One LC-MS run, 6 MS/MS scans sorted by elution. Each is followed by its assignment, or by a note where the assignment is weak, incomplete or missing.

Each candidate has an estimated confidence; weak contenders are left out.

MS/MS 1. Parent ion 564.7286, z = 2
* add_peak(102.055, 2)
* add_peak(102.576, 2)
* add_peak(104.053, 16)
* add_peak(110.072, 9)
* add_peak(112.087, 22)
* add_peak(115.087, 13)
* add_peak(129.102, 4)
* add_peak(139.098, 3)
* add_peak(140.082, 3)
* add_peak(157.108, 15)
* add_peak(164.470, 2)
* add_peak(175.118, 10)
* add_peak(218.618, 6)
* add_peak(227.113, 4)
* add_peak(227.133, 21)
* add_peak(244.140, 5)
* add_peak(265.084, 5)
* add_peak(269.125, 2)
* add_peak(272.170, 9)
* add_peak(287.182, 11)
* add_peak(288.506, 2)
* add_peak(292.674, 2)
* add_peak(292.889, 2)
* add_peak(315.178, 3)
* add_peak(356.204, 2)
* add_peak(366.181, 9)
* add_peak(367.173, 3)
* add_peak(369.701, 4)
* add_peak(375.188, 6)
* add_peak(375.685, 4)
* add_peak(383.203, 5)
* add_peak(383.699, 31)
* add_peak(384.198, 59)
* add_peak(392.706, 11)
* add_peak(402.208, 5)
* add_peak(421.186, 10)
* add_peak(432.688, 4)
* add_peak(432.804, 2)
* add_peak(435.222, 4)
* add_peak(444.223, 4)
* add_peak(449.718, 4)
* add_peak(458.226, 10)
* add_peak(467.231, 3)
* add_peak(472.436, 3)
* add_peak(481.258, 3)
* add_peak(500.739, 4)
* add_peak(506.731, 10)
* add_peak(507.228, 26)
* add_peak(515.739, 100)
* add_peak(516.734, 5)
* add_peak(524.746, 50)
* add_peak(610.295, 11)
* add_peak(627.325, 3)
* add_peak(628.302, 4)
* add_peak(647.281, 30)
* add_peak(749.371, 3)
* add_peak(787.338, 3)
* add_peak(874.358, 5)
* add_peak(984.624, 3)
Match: RSAS[Phospho]PERMD (0.99)
Precursor mass error: -0.4 ppm
Cleavages seen: 5 of 8
Taxon: Homo sapiens
Ions assigned: 515.74 is prec-H3PO4 2+; 384.20 is b4-H3PO4; 383.70 is b7-H3PO4 2+; 647.28 is y5; 112.09 is immonium R-NH3; 104.05 is immonium M; 287.18 is a3; 610.30 is b6-H3PO4; 421.19 is y3; 265.08 is y2; 244.14 is b2; 383.20 is PER internal; 432.69 is b7 2+; 227.11 is b2-NH3; 315.18 is b3; 787.34 is y7-H3PO4; 102.06 is immonium E

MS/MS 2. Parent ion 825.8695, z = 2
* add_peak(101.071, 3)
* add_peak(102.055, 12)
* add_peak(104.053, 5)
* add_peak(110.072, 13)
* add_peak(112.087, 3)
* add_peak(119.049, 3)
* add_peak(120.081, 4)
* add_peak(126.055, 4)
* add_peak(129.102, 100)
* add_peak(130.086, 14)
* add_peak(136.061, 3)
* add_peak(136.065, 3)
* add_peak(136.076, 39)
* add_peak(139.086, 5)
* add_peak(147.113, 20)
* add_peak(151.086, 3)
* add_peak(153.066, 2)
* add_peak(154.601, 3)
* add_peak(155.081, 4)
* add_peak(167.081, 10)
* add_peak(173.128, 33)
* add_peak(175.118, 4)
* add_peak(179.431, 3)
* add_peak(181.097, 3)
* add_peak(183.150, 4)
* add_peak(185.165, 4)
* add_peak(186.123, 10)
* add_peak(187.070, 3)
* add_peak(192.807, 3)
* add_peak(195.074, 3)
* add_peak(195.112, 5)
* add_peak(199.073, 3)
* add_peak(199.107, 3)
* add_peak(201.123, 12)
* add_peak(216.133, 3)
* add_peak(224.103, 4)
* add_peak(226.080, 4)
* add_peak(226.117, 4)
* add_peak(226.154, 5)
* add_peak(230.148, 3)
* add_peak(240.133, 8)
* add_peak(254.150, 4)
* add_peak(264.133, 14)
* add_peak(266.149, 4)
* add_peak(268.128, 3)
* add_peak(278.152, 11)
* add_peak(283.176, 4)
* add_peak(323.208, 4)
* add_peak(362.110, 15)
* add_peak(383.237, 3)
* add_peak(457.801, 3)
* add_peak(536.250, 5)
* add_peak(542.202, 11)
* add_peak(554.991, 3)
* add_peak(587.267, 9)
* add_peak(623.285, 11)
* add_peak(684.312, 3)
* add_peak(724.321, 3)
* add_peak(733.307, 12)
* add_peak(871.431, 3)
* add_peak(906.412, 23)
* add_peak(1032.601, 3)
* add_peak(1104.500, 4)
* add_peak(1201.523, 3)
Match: GKPPS[Phospho]PTPWSGSNMK (0.85); else GKPPSPT[Phospho]PWSGSNMK (0.15)
The fragments leave the site open.
Precursor mass error: -1.7 ppm
Cleavages seen: 8 of 14
Taxon: Homo sapiens
Ions assigned under the best match: 129.10 is y1-H2O; 906.41 is y8; 147.11 is y1; 362.11 is PPS[Phospho] internal; 130.09 is y1-NH3; 733.31 is y13 2+; 623.29 is y6; 278.15 is y2; 186.12 is b2; 587.27 is y11-H3PO4 2+; 104.05 is immonium M; 536.25 is y5; 266.15 is b3-NH3; 323.21 is KPP internal; 283.18 is b3; 1104.50 is y10

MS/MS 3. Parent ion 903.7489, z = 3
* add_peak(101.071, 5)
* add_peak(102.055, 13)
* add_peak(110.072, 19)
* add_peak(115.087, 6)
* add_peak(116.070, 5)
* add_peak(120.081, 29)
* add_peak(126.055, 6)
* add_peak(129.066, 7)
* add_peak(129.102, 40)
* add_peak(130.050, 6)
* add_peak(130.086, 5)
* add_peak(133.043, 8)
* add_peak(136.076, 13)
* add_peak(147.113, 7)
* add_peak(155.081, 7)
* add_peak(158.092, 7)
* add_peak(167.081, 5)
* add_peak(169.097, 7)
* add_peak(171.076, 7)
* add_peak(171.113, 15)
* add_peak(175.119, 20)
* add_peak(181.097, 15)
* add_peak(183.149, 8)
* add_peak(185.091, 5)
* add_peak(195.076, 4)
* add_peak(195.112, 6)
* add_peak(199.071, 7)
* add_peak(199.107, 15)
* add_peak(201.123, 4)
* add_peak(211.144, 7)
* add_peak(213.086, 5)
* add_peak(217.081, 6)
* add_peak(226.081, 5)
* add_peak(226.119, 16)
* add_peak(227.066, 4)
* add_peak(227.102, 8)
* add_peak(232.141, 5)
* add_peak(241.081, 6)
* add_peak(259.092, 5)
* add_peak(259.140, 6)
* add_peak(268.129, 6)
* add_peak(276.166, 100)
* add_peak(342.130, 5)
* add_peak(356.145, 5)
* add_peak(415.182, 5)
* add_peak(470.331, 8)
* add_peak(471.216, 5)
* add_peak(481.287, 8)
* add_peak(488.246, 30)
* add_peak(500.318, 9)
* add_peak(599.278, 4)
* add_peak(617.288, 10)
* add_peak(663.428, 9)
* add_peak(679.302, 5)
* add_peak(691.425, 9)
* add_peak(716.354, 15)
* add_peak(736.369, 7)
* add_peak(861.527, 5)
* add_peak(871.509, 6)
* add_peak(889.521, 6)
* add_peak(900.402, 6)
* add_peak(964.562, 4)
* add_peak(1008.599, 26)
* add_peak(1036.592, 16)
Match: LGPGRPLPTFPTSEC[Carbamidomethyl]TS[Phospho]DVEPDTR (0.70); else LGPGRPLPTFPTS[Phospho]EC[Carbamidomethyl]TSDVEPDTR (0.05); else LGPGRPLPTFPTSEC[Carbamidomethyl]T[Phospho]SDVEPDTR (0.05); else none of these (0.20)
The fragments leave the site open.
Taxon: Homo sapiens
Ions assigned under the best match: 276.17 is y2; 488.25 is y4; 120.08 is immonium F; 1008.60 is a10; 175.12 is y1; 1036.59 is b10; 171.11 is b2; 181.10 is PT-H2O internal; 199.11 is PT internal; 716.35 is y6; 102.06 is immonium E; 617.29 is y5; 691.43 is b7; 663.43 is a7; 481.29 is b5; 133.04 is immonium C(cam); 183.15 is PL-CO internal; 227.10 is EP internal; 155.08 is GP internal; 211.14 is PL internal; 199.07 is SE-H2O internal; 158.09 is y1-NH3; 259.14 is y2-NH3; 871.51 is b9-H2O; 900.40 is y8-H3PO4; 217.08 is SE internal; 889.52 is b9; 342.13 is EPD internal; 415.18 is PTSE internal; 185.09 is PD-CO internal; 861.53 is a9; 213.09 is PD internal; 232.14 is b5-H2O 2+; 471.22 is y4-NH3; 599.28 is y5-H2O

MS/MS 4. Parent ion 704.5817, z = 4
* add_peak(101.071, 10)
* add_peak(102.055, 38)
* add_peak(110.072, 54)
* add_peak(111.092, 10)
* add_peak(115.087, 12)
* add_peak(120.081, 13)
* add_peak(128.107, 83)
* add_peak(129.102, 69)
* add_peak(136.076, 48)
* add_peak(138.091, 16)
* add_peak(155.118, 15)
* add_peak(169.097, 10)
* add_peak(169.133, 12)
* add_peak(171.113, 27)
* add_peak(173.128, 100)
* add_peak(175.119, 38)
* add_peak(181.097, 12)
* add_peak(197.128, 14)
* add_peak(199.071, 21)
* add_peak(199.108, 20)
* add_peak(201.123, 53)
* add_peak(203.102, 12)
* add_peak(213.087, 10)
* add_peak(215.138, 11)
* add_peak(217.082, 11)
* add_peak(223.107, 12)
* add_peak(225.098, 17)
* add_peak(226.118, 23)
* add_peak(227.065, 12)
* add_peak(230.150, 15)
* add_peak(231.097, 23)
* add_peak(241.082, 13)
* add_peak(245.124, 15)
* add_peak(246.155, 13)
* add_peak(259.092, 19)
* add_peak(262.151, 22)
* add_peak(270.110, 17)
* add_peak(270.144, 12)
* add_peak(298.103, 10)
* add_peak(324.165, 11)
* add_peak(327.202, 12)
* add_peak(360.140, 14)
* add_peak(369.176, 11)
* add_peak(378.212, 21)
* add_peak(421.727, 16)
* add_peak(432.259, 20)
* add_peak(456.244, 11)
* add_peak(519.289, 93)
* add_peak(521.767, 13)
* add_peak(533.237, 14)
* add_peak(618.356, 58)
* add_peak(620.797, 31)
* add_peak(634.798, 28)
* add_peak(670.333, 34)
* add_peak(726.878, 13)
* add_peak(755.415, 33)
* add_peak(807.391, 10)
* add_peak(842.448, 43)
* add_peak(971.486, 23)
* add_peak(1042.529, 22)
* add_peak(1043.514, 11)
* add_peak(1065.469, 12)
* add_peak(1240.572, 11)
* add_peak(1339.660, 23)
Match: VTPTKESYTEEIVS[Phospho]EAESHVSGISR (0.99)
Precursor mass error: +0.6 ppm
Cleavages seen: 10 of 24
Taxon: Homo sapiens
Ions assigned: 173.13 is a2; 519.29 is y5; 618.36 is y6; 110.07 is immonium H; 201.12 is b2; 136.08 is immonium Y; 842.45 is y8; 175.12 is y1; 102.06 is immonium E; 670.33 is y13-H3PO4 2+; 755.42 is y7; 620.80 is y12-H3PO4 2+; 171.11 is GI internal; 1339.66 is y13-H3PO4; 231.10 is TE internal; 971.49 is y9; 1042.53 is y10; 262.15 is y2; 199.07 is ES-H2O internal; 378.21 is y7 2+; 432.26 is y4; 199.11 is TP internal; 259.09 is EE internal; 225.10 is SH internal; 421.73 is y8 2+; 230.15 is TK internal; 245.12 is y2-NH3; 360.14 is TEE internal; 241.08 is EE-H2O internal; 521.77 is y10 2+; 726.88 is y14-H3PO4 2+; 203.10 is TE-CO internal; 327.20 is PTK internal; 181.10 is TP-H2O internal; 217.08 is ES internal; 324.17 is SHV internal; 456.24 is PTKE internal; 213.09 is TE-H2O internal

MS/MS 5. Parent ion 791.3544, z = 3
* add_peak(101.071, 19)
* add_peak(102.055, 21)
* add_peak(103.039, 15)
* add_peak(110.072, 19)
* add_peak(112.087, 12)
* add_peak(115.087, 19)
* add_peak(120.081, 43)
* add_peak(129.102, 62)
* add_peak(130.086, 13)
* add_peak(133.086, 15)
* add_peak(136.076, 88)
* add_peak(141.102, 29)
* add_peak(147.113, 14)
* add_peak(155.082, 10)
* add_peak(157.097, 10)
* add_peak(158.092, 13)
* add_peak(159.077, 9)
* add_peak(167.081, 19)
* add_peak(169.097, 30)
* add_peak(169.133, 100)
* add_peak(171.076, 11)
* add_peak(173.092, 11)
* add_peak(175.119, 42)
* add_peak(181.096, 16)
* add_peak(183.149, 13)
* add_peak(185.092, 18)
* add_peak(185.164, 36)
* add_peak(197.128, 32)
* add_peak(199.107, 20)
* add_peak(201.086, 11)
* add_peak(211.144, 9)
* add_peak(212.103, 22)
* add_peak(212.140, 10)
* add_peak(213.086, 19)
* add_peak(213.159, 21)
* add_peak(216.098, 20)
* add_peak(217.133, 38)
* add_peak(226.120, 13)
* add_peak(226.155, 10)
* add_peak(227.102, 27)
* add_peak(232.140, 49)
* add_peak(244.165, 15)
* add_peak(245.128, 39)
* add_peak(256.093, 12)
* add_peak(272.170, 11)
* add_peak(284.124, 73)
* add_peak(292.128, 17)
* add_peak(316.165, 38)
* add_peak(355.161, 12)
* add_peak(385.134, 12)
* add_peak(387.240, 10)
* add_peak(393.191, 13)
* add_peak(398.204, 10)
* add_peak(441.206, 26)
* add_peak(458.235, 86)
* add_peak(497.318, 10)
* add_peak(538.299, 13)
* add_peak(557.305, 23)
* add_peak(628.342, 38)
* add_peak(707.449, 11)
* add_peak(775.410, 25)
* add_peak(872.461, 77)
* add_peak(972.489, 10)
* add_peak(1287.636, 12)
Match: SAYQT[Phospho]IDSAEAPADPFAVPEGR (0.40); else SAY[Phospho]QTIDSAEAPADPFAVPEGR (0.20); else SAYQTIDS[Phospho]AEAPADPFAVPEGR (0.15); else S[Phospho]AYQTIDSAEAPADPFAVPEGR (0.10)
The fragments leave the site open.
Taxon: Homo sapiens
Ions assigned under the best match: 136.08 is immonium Y; 458.24 is y4; 872.46 is y8; 284.12 is PAD internal; 232.14 is y2; 120.08 is immonium F; 175.12 is y1; 628.34 is y6; 316.17 is PFA internal; 441.21 is y4-NH3; 775.41 is y7; 557.31 is y5; 102.06 is immonium E; 101.07 is immonium Q; 181.10 is y3 2+; 158.09 is y1-NH3; 355.16 is APAD internal; 112.09 is immonium R-NH3; 159.08 is b2

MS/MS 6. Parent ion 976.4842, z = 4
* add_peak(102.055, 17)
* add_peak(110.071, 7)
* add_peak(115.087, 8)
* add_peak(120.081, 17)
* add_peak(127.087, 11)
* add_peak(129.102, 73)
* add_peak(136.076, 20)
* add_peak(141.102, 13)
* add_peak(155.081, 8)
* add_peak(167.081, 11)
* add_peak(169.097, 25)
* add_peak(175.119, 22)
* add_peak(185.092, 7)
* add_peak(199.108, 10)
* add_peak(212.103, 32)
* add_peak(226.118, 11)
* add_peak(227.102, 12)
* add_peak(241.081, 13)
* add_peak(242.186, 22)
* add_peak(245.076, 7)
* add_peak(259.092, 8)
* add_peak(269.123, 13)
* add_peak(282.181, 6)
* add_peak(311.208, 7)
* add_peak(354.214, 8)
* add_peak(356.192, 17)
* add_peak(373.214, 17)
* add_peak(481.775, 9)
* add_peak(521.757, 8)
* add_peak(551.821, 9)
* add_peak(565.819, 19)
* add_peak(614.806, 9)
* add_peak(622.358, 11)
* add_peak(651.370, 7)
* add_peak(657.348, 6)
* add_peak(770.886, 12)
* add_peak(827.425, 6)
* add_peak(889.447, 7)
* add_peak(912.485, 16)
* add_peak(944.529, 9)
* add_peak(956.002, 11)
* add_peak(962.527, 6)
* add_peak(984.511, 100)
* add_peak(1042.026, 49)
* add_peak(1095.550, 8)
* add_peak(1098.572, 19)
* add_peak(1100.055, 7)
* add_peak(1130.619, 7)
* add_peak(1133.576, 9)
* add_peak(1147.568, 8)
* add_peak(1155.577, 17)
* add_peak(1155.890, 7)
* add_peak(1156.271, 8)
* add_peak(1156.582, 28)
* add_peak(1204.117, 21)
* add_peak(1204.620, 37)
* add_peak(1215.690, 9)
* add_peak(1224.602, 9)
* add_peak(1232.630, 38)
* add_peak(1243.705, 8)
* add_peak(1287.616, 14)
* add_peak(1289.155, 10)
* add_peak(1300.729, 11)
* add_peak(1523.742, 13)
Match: LKS[Phospho]ISREPS[Phospho]PALGPNLDGSGLLPRPIFYC[Carbamidomethyl]SFPTR (0.55); else LKSIS[Phospho]REPS[Phospho]PALGPNLDGSGLLPRPIFYC[Carbamidomethyl]SFPTR (0.20); else LKS[Phospho]IS[Phospho]REPSPALGPNLDGSGLLPRPIFYC[Carbamidomethyl]SFPTR (0.15)
The fragments leave the site open.
Taxon: Homo sapiens
Ions assigned under the best match: 984.51 is y17 2+; 1042.03 is y18 2+; 1232.63 is y22 2+; 1204.62 is y21 2+ M+1; 212.10 is PN internal; 169.10 is PA internal; 242.19 is b2; 175.12 is y1; 1204.12 is y21 2+; 136.08 is immonium Y; 1098.57 is y19 2+; 373.21 is y3; 1155.58 is y20 2+; 356.19 is y3-NH3; 102.06 is immonium E; 120.08 is immonium F; 912.49 is y15 2+; 1287.62 is y10; 141.10 is PA-CO internal; 269.12 is GPN internal; 1523.74 is y12-NH3; 770.89 is y12 2+; 227.10 is EP internal; 127.09 is GP-CO internal; 956.00 is y16 2+; 199.11 is PT internal; 1289.16 is y23 2+; 614.81 is b11-H3PO4 2+; 155.08 is GP internal; 311.21 is b3-H3PO4; 282.18 is PAL internal; 827.43 is y13 2+

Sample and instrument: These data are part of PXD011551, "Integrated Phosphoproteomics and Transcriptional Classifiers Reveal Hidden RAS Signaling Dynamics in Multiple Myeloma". Biological source: Homo sapiens. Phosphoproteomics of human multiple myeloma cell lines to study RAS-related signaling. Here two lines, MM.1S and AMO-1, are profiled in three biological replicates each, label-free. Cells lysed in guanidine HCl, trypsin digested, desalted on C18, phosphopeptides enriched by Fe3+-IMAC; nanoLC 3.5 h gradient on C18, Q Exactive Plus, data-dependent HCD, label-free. Experimental condition: health: multiple myeloma; strain: MM.1S; extract: phosphopeptide enrichment (Fe3+-IMAC). Digest: trypsin. Spectra were recorded on Q Exactive Plus using HCD fragmentation.